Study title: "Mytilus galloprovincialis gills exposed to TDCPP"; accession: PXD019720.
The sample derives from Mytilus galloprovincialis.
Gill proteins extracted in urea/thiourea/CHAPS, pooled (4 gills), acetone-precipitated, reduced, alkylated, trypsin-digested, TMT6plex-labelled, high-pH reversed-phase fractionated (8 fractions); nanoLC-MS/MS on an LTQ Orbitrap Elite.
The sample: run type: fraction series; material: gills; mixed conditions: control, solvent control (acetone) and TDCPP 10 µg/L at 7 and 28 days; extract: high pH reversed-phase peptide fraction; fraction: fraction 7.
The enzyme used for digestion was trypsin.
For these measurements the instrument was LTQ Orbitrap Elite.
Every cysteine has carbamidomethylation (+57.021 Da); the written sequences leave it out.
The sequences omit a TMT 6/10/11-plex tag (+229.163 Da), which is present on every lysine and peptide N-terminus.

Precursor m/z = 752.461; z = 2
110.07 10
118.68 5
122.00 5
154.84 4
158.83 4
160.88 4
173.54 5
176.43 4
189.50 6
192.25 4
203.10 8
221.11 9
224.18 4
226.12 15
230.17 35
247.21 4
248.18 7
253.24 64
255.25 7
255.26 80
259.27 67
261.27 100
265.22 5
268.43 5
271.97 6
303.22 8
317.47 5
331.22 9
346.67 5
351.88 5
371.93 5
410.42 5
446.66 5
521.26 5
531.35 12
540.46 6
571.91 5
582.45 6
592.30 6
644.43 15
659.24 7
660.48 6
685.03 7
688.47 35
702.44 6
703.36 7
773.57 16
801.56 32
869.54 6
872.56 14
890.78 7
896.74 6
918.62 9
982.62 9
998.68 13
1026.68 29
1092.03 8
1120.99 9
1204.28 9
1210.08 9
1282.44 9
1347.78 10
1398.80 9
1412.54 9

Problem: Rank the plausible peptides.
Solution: {"TKLPQIGSTT": "almost certain, 98%"}

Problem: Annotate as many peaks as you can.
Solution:
ion	m/z
y2	221.11
y7	703.36
b1	331.22
b2	688.47
b3	801.56
b5	1026.68
y2-H2O	203.10
a1	303.22
a2	660.48
a3	773.57
a5	998.68
whole tag	230.17

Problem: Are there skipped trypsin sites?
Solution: The missed-cleavage count is 1, with no cut after K2.

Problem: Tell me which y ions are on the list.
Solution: y2 and y7.

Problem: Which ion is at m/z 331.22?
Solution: Peak m/z 331.22 -> b1: the first residue (T), charge 1+.

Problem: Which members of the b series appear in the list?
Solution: b1, b2, b3 and b5.